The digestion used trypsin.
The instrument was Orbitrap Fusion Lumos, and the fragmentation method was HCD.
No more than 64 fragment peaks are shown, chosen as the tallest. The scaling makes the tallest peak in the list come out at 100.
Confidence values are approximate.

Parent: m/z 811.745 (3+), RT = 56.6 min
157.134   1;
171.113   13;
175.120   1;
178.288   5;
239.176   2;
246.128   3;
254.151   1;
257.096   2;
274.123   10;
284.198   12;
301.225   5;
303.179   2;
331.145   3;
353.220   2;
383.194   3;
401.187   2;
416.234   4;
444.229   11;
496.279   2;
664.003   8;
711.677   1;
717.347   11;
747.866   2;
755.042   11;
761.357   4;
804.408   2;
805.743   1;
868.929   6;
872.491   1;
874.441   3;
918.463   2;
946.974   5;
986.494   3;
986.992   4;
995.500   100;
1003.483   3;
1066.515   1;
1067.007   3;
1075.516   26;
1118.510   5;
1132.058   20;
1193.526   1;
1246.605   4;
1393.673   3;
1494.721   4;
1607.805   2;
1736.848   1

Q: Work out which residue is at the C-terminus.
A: R, arginine.

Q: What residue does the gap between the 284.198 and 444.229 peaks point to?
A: Taking the difference yields 160.031, in agreement with cysteine (C) with carbamidomethylation, residue mass 160.031.

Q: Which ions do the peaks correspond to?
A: 171.113 (b2) | 175.120 (y1) | 246.128 (internal LC[Carbamidomethyl]-CO) | 254.151 (internal PGV) | 274.123 (internal LC[Carbamidomethyl]) | 284.198 (b3) | 303.179 (y2) | 383.194 (internal PGVE) | 416.234 (a4) | 444.229 (b4) | 496.279 (internal PGVEI) | 717.347 (y18+++) | 747.866 (y12++) | 755.042 (y19+++) | 761.357 (y6) | 804.408 (y13++) | 805.743 (precursor-H2O+++) | 868.929 (y14++) | 874.441 (y7) | 918.463 (y15++) | 946.974 (y16++) | 986.494 (y17-H2O++) | 986.992 (y17-NH3++) | 995.500 (y17++) | 1003.483 (y8) | 1066.515 (y18-H2O++) | 1067.007 (y18-NH3++) | 1075.516 (y18++) | 1118.510 (y9) | 1132.058 (y19++) | 1246.605 (y10) | 1393.673 (y11) | 1494.721 (y12) | 1607.805 (y13) | 1736.848 (y14)

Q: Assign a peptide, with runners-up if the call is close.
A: AVLC[Carbamidomethyl]PGVEITFKDEINNTEQR - near certain, 99%